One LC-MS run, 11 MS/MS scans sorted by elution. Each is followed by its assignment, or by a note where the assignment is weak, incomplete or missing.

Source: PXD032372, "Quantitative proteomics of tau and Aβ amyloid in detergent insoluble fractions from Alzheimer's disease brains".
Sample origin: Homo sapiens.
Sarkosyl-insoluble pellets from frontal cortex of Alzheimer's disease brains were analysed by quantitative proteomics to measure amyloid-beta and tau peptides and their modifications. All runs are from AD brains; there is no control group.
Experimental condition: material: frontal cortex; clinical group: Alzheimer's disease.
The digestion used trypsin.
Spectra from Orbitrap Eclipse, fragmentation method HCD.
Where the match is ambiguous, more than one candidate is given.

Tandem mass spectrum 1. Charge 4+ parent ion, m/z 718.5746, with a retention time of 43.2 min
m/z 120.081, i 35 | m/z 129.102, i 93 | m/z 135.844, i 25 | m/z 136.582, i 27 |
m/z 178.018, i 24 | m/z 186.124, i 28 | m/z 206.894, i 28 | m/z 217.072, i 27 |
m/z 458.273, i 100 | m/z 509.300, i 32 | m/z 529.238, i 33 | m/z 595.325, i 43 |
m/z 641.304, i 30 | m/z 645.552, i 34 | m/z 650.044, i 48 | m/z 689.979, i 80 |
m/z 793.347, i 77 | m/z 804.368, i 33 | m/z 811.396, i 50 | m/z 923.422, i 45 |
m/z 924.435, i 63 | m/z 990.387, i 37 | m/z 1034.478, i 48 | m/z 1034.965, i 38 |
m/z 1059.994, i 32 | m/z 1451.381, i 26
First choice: FQHEVYPPC(+57.02)KPDC(+57.02)DSSLSEHPVSR, probability 90%
Chemical formula: C123H183N35O41S2 | Monoisotopic mass: 2870.2752 Da | Share of listed intensity explained: 47%
Assignments:
mz,ion
120.08,imm F
458.27,y4
529.24,y14³⁺
595.33,y5
641.30,b5
689.98,y18³⁺
793.35,y14²⁺
804.37,b6
811.40,y7
1034.48,y18²⁺

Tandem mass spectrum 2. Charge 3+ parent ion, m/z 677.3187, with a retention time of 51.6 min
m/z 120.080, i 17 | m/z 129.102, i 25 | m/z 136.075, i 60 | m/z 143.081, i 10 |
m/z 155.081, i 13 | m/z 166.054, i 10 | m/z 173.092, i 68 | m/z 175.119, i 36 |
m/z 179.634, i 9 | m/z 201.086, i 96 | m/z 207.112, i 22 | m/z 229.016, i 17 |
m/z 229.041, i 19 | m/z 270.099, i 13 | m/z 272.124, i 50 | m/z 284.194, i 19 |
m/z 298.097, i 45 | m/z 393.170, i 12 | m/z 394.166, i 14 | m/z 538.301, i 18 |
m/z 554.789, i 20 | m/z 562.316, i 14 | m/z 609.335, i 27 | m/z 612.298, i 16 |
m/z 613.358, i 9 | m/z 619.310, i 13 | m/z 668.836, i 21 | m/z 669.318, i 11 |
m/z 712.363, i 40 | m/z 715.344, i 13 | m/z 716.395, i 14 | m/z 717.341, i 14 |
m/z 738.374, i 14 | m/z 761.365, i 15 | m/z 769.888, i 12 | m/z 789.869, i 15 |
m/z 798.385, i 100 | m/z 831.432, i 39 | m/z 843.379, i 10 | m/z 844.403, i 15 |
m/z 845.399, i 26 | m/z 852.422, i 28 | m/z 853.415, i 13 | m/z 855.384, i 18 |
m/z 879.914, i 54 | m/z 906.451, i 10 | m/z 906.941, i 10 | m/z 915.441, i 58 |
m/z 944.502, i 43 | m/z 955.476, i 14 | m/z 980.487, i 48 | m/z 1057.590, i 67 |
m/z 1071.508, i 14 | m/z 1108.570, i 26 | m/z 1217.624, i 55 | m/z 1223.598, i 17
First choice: AEAYGDSLDKQNEASYLR, probability 99%
Chemical formula: C86H132N24O33 | Monoisotopic mass: 2028.9389 Da | Share of listed intensity explained: 55%
Assignments:
mz,ion
136.08,imm Y
173.09,a2
175.12,y1
201.09,b2
272.12,b3
538.30,y4
554.79,y9²⁺
609.34,y5
612.30,y10²⁺
668.84,y11²⁺
712.36,y12²⁺
738.37,y6
761.37,y13-NH3²⁺
789.87,y14-NH3²⁺
798.39,y14²⁺
852.42,y7
879.91,y15²⁺
915.44,y16²⁺
980.49,y8
1108.57,y9
1223.60,y10

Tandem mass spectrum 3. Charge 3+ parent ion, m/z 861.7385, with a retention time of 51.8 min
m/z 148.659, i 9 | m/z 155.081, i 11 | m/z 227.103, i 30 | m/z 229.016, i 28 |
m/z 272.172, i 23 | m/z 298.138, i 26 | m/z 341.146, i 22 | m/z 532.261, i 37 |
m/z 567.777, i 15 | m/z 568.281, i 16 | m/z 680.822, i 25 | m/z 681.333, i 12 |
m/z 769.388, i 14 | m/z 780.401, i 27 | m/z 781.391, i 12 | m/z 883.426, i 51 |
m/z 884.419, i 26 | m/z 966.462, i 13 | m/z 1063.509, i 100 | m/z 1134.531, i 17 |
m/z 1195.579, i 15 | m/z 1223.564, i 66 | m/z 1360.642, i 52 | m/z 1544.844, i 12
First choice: DRPLSAENPGGEPEAPGEGGPAPEPR, probability 90%
Chemical formula: C108H167N33O41 | Monoisotopic mass: 2582.1997 Da | Share of listed intensity explained: 83%
Assignments:
mz,ion
155.08,int(PG)
227.10,int(EP)
272.17,y2
298.14,int(PEA)
341.15,int(ENP)
532.26,y11²⁺
567.78,y12²⁺
568.28,y12²⁺+i
680.82,y14²⁺
769.39,b7
780.40,y8
883.43,b8
966.46,y10
1063.51,y11
1134.53,y12
1223.56,b12
1360.64,y14

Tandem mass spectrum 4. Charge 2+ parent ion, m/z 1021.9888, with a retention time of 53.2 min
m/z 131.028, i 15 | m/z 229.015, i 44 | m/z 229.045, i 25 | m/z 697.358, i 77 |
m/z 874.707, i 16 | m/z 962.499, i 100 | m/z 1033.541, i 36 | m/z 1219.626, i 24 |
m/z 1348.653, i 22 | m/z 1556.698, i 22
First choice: AGGPPESVEGEAPPAPPEAQR, probability 90%
Chemical formula: C87H135N25O32 | Monoisotopic mass: 2041.9705 Da | Share of listed intensity explained: 68%
Assignments:
mz,ion
697.36,y6
962.50,y9
1033.54,y10
1219.63,y12
1348.65,y13

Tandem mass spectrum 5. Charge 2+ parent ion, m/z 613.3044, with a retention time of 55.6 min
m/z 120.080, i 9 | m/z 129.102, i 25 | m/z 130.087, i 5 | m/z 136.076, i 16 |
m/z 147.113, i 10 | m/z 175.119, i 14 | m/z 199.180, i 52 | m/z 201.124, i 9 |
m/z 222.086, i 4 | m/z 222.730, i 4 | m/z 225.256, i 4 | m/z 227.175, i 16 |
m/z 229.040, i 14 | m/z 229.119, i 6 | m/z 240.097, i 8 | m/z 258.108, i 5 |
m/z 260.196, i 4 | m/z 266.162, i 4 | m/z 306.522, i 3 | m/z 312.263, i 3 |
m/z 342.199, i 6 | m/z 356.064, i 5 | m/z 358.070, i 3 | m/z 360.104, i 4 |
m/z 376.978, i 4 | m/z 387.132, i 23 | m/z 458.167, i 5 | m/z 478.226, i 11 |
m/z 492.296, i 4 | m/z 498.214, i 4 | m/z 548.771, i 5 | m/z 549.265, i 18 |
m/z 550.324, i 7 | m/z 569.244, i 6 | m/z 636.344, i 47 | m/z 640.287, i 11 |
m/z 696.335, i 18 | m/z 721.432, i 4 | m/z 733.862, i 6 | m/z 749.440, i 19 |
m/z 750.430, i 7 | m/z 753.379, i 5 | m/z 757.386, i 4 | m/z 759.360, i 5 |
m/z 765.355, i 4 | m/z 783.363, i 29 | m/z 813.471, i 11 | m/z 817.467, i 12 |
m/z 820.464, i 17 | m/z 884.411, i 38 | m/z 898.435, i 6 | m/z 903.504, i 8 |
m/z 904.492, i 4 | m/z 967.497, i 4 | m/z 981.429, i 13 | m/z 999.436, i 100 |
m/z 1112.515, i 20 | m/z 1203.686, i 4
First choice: LLDTSFASSER, probability 99%
Chemical formula: C52H84N14O20 | Monoisotopic mass: 1224.5986 Da | Share of listed intensity explained: 51%
Assignments:
mz,ion
120.08,imm F
175.12,y1
199.18,a2
201.12,int(LD-CO)
227.18,b2
229.12,int(LD)
342.20,b3
478.23,y4
549.27,y5
696.34,y6
765.36,y7-H2O
783.36,y7
884.41,y8
981.43,y9-H2O
999.44,y9
1112.52,y10

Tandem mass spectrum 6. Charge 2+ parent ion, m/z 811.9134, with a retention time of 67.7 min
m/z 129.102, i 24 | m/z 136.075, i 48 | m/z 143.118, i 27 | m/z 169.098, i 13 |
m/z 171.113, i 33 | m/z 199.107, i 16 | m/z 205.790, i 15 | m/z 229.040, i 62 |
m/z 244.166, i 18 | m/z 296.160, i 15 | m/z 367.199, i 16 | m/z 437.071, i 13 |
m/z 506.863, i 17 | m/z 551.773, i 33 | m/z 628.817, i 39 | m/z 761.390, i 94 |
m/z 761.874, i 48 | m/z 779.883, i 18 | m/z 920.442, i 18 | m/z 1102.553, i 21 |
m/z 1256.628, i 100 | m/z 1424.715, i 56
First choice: TPPAPGPPSFEEQLR, probability 90%
Chemical formula: C73H111N19O23 | Monoisotopic mass: 1621.8100 Da | Share of listed intensity explained: 59%
Assignments:
mz,ion
169.10,int(PA)
171.11,a2
199.11,b2
296.16,b3
367.20,b4
551.77,y9²⁺
628.82,y11²⁺
761.39,y14²⁺
1102.55,y9
1256.63,y11
1424.72,y13

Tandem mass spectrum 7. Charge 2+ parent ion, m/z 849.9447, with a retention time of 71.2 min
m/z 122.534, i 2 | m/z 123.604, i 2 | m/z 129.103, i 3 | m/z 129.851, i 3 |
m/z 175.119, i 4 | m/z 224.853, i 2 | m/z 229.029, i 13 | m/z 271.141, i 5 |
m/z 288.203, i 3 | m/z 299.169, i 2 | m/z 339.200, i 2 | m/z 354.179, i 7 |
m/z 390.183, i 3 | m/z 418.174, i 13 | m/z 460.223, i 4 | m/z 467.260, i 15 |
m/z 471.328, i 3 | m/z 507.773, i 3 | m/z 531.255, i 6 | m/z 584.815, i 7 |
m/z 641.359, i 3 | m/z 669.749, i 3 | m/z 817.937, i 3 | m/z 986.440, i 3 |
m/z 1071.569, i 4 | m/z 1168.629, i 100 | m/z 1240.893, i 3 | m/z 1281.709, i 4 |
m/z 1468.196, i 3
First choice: GAAAM(+15.99)IPGPQTVATEIR, probability 90%
Chemical formula: C72H123N21O24S | Monoisotopic mass: 1697.8771 Da | Share of listed intensity explained: 76%
Assignments:
mz,ion
175.12,y1
271.14,b4
288.20,y2
354.18,b5-CH4SO
418.17,b5
467.26,b6-CH4SO
507.77,y9²⁺
531.26,b6
584.82,y11²⁺
641.36,y12²⁺
1071.57,y10
1168.63,y11
1281.71,y12

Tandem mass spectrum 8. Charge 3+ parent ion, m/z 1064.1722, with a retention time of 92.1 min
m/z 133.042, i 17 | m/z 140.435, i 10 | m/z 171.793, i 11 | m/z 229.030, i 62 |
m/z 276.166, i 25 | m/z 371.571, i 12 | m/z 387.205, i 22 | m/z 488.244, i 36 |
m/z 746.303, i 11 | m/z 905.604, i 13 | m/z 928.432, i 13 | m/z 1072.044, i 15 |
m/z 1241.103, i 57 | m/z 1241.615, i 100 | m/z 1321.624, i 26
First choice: LLC(+57.02)YC(+57.02)PGGQAGGAQQGFLLRDPLDDPDTR, probability 60%; else something unlisted, probability 40%
Assignments:
mz,ion
133.04,imm C(cam)
276.17,y2
387.21,b3
488.24,y4
928.43,y8
1241.10,y24²⁺
1241.62,y24²⁺+i

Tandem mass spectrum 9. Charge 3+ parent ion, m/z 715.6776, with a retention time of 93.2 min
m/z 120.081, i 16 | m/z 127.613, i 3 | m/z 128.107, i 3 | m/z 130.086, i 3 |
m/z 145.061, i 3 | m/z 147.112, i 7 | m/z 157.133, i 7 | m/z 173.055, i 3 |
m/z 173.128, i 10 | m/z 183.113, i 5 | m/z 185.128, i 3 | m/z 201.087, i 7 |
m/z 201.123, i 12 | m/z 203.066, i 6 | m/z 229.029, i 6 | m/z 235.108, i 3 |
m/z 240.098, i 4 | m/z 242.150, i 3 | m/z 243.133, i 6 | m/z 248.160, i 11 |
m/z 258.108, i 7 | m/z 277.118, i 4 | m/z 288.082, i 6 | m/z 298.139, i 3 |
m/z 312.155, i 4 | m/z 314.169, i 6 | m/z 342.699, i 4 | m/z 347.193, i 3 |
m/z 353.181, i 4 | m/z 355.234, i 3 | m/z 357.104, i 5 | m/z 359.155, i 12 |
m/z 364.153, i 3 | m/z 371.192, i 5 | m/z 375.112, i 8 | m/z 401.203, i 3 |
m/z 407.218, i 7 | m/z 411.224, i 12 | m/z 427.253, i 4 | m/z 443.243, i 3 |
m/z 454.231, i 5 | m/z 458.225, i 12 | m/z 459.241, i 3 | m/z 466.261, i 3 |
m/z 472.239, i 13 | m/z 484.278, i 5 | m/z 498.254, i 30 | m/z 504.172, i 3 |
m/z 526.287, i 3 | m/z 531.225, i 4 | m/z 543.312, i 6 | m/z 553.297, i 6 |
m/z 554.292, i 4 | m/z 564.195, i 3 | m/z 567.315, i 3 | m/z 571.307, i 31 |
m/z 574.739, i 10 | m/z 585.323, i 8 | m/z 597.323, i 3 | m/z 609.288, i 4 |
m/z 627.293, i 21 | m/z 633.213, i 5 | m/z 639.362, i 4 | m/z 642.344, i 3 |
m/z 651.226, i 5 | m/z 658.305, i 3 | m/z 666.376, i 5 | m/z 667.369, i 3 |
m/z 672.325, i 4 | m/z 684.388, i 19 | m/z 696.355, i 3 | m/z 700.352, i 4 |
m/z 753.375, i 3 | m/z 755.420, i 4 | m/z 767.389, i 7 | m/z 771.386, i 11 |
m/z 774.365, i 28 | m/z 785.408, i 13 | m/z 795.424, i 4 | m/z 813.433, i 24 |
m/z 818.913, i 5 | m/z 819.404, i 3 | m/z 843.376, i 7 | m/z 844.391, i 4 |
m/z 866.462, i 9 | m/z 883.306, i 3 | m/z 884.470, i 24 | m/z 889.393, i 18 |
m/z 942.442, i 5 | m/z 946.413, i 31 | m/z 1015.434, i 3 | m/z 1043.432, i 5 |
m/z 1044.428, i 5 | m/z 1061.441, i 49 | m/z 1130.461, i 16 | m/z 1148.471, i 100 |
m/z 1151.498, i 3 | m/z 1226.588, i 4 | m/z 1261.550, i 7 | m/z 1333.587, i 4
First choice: MHC(+57.02)LGAEYLVSAEGAPRQR, probability 60%; else something unlisted, probability 40%
Assignments:
mz,ion
342.70,y6²⁺
407.22,y7²⁺
667.37,y6-NH3
684.39,y6
795.42,y7-H2O
813.43,y7
866.46,y8-H2O
884.47,y8

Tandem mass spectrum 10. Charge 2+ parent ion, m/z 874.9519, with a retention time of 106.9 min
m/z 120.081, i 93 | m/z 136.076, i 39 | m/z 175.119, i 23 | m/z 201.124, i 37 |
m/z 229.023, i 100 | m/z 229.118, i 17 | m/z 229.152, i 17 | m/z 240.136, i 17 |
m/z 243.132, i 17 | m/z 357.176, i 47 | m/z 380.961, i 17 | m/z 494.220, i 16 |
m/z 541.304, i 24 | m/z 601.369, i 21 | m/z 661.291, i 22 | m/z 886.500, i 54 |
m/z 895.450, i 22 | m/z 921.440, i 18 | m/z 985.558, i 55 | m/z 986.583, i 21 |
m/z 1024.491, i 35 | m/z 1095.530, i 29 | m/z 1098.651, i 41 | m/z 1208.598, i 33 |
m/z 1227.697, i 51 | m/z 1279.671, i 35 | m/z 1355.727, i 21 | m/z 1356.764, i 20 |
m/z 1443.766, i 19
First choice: DLQLALAELYEDEVK, probability 90%
Chemical formula: C78H125N17O28 | Monoisotopic mass: 1747.8880 Da | Share of listed intensity explained: 35%
Assignments:
mz,ion
136.08,imm Y
201.12,a2
229.12,b2
229.15,y2-NH3
357.18,b3
541.30,b5
895.45,y7
1024.49,y8
1095.53,y9
1208.60,y10
1279.67,y11

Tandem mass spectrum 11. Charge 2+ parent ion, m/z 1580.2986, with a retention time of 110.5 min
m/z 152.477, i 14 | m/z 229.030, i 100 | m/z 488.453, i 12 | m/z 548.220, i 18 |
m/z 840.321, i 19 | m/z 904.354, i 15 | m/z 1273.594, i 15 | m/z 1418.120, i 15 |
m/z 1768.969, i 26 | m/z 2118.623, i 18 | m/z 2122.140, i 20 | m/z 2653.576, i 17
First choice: (-17.03)-QLYC(+57.02)YEVVPQQPALSPVTQC(+57.02)VLESVLR, probability 60%; else something unlisted, probability 40%
Assignments:
mz,ion
548.22,b4
840.32,b6
1768.97,y16
2122.14,y19